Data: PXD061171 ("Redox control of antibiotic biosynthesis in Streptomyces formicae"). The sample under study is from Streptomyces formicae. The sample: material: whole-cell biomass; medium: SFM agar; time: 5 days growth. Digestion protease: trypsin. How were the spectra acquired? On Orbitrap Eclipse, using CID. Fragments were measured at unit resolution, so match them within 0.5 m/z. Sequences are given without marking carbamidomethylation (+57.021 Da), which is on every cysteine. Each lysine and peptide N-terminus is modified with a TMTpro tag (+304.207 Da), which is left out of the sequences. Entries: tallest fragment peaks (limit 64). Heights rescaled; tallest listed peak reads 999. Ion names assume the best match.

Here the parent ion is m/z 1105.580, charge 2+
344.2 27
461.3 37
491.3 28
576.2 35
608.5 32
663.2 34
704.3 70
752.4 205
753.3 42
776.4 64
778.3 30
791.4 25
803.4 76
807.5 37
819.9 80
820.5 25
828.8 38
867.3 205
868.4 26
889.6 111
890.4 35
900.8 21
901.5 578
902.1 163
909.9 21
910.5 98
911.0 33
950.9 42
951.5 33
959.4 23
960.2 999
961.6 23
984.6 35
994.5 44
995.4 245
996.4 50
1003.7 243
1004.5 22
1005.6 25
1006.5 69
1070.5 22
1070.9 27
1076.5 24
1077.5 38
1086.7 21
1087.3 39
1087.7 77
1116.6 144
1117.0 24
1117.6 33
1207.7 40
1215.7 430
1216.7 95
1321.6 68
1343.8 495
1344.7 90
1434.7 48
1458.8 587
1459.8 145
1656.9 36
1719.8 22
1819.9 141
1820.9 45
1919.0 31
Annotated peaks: 752.4 [y6], 867.3 [y7], 995.4 [y8], 1207.7 [y10], 1321.6 [y11], 1434.7 [y12], 1719.8 [y15], 491.3 [b1], 776.4 [b4], 889.6 [b5], 1003.7 [b6], 1116.6 [b7], 1215.7 [b8], 1343.8 [b9], 1458.8 [b10], 1656.9 [b12], 1819.9 [b13], 1919.0 [b14], 1076.5 [y9-H2O], 1077.5 [y9-NH3], 753.3 [y6+i], 868.4 [y7+i], 996.4 [y8+i], 1216.7 [b8+i], 1344.7 [b9+i], 1459.8 [b10+i], 1820.9 [b13+i]
Ranking:
1) WEGVLNLVQDPTYVSW	0.99
Molecular formula: C98[13C]7H153N21[15N]2O29; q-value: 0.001; Protein's organism: Streptomyces formicae; Termini: one end was not made by the enzyme; Order not fixed by the main ion series: E2-V4, P11-T12, S15-W16